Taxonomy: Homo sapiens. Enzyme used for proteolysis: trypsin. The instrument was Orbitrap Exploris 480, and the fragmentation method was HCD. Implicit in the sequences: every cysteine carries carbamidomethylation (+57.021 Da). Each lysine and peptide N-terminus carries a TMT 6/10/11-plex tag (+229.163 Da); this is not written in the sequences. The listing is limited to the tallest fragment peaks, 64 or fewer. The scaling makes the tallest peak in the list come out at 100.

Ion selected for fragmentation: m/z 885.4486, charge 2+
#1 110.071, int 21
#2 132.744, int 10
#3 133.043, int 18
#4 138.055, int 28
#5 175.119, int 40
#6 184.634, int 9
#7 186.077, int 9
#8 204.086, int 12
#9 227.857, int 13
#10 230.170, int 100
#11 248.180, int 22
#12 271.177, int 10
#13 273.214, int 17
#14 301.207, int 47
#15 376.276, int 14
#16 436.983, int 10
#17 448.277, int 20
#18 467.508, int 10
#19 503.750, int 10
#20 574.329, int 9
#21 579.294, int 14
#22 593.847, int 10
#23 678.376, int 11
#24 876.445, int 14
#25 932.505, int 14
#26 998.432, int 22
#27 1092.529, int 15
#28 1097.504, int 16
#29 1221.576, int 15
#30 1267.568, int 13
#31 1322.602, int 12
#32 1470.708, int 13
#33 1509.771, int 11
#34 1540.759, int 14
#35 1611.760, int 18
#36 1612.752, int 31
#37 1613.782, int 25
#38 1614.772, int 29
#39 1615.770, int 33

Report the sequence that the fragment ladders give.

The uncharged mass of the precursor at m/z 885.4486 (2+) is 1768.883 Da.

y ladder, starting at 19.018 for water plus a proton, read from the C-terminus:
y1 175.119: +156.101 = R
y ion 574.329: +399.210 = an unassigned stretch
y ion 932.505: +358.176 = an unassigned stretch
y ion 1092.529: +160.024 = C(+57.02)
y ion 1221.576: +129.047 = E
Final y -> MH+: 548.31 = a gap consistent with R + Y, after taking off the terminal +229.16

b ladder as read from the N-terminus, with a proton (1.007) as the base:
b1 301.207: +300.200 = A with the terminal +229.16
b2 448.277: +147.070 = F
b4 678.376: +230.099 = a gap consistent with E + T, or M + V
b6 998.432: +320.056 = tentatively C(+57.02) + C(+57.02)
b7 1097.504: +99.072 = V

Across the two ladders, b 448.277 to the complement of y 1221.576: 101.04 = T
Across the two ladders, b 998.432 to the complement of y 932.505: 160.04 = C(+57.02)
Across the two ladders, b 1097.504 to the complement of y 574.329: 99.06 = V

What the steps support is AFTECCVV[399.210 Da]R; they leave the rest open.

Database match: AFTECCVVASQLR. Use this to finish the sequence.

399.210 Da is ASQL, whose residues add up to 399.212.
Peptide mass: 1768.880 Da (calculated).

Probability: 99%
Peak assignments:
175.12 y1
574.33 y5
932.51 y8
1092.53 y9
1221.58 y10
1322.60 y11
301.21 b1
448.28 b2
678.38 b4
998.43 b6
1097.50 b7
271.18 y2-NH3
273.21 a1
876.45 prec-H2O^2+
133.04 immonium C(cam)
230.17 tag ion